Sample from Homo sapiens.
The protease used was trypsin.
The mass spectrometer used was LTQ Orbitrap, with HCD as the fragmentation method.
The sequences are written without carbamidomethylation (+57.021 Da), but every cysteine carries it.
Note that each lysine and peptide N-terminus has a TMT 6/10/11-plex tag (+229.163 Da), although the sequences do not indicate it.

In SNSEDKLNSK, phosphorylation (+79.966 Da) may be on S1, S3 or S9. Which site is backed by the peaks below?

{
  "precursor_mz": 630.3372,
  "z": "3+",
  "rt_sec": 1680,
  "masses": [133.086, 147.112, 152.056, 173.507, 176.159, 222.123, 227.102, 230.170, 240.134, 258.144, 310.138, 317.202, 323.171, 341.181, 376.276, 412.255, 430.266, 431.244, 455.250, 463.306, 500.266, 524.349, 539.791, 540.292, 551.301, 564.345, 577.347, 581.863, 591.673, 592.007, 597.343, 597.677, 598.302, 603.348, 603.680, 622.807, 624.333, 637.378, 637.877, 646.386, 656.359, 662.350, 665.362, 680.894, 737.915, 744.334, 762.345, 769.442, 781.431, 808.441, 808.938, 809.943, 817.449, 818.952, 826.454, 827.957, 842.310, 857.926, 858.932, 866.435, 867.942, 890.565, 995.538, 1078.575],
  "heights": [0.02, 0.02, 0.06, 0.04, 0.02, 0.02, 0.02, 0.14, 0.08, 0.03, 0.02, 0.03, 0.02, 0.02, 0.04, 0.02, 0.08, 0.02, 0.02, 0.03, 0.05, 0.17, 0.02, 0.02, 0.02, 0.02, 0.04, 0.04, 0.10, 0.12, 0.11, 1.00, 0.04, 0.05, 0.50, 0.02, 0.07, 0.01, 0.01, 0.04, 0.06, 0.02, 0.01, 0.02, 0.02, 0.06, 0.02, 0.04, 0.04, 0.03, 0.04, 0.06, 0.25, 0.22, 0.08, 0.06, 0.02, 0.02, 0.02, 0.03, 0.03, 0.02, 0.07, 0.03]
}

The peptide is SNS[+79.9663]EDKLNSK; the site is S3. With the modification on S3 there is a fit to b1 at 317.202 and b2 at 431.244; with it on S1 there is not. When tested against y5(2+) at 524.349, y6(2+) at 581.863 and y7(2+) at 646.386, the placement at S3 holds and the placement at S9 does not.

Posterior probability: 0.99
Explained peaks: 230.170 (cleaved tag), 317.202 (b1), 376.276 (y1), 431.244 (b2), 463.306 (y2), 500.266 (b3-98), 524.349 (y5(2+)), 551.301 (b6-98(2+)), 577.347 (y3), 581.863 (y6(2+)), 597.677 (prec-98(3+)), 624.333 (prec-18(3+)), 637.378 (y7-18(2+)), 637.877 (y7-18(2+) iso1), 646.386 (y7(2+)), 680.894 (y8-98(2+)), 737.915 (y9-98(2+)), 744.334 (b5-98), 842.310 (b5)